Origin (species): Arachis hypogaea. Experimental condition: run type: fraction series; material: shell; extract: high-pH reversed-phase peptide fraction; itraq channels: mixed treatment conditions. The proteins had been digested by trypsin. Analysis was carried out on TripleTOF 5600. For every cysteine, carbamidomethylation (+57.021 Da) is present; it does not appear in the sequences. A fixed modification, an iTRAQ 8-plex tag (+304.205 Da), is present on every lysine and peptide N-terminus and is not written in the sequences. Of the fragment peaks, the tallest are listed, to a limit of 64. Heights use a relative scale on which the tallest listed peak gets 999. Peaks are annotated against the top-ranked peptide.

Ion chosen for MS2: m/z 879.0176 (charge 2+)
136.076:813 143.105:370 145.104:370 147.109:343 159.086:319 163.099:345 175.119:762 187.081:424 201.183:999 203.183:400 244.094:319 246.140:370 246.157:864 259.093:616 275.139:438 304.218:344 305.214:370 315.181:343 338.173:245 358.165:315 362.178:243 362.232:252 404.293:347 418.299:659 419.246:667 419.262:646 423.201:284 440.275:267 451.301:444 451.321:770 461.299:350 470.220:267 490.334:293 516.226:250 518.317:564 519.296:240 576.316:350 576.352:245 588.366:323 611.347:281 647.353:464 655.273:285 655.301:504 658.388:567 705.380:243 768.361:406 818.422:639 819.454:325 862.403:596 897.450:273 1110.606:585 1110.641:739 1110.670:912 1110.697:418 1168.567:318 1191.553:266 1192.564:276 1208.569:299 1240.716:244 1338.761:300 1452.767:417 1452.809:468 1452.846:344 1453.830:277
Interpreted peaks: 175.119 -> y1 +R, 246.157 -> y2 +A, 658.388 -> y6, 1110.641 -> y10, 1338.761 -> y12 +VE, 419.262 -> b1 +N, 518.317 -> b2 +V, 358.165 -> y3-NH3, 611.347 -> y11-H2O(2+), 490.334 -> a2, 305.214 -> cleaved tag
First choice: NVEPLLEGLLEAR (99%)
Elemental formula: C71[13C]7H133N20[15N]O24; Intensity explained: 21%; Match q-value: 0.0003; Protein match: Uncharacterized protein (Ahy_B03g062802, A0A444ZVR5); Residues: 840-852; Organism: Arachis hypogaea; Precursor neutral mass: 1756.021 Da